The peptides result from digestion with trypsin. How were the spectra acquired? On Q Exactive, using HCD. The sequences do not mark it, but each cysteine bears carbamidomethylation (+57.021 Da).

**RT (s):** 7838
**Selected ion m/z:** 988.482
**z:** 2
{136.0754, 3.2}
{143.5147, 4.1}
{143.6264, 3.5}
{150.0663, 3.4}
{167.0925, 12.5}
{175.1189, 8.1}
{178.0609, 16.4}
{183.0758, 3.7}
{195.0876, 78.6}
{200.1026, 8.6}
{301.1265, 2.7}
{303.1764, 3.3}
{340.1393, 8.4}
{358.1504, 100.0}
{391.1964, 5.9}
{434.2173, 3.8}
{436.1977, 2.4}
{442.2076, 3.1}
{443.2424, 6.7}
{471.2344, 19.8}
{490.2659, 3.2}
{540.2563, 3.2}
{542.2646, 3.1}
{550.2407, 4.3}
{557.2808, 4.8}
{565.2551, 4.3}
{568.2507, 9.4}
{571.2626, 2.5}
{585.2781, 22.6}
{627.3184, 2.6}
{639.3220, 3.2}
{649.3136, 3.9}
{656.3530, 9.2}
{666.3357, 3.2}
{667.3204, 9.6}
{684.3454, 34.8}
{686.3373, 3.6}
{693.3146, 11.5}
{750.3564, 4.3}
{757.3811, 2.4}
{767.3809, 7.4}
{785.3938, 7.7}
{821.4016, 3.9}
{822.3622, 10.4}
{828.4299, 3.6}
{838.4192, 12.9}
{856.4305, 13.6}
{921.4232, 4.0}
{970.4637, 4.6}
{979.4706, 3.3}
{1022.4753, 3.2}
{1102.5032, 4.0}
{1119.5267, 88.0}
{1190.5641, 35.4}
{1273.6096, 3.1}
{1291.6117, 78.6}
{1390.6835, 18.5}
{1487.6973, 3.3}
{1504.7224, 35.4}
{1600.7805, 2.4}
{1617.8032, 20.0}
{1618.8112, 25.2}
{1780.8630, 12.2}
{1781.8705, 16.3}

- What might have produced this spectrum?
  GHYLNVTAPTVEEMMKR - 0.90

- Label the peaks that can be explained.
  175.1189	y1+
195.0876	b2+
358.1504	b3+
471.2344	b4+
585.2781	b5+
684.3454	b6+
785.3938	b7+
856.4305	b8+
340.1393	b3-H2O+
568.2507	b5-NH3+
666.3357	b6-H2O+
667.3204	b6-NH3+
767.3809	b7-H2O+
838.4192	b8-H2O+
167.0925	a2+
443.2424	a4+
557.2808	a5+
656.3530	a6+
828.4299	a8+
301.1265	int(HY)
391.1964	int(YLN)
490.2659	int(YLNV)
136.0754	imm(Y)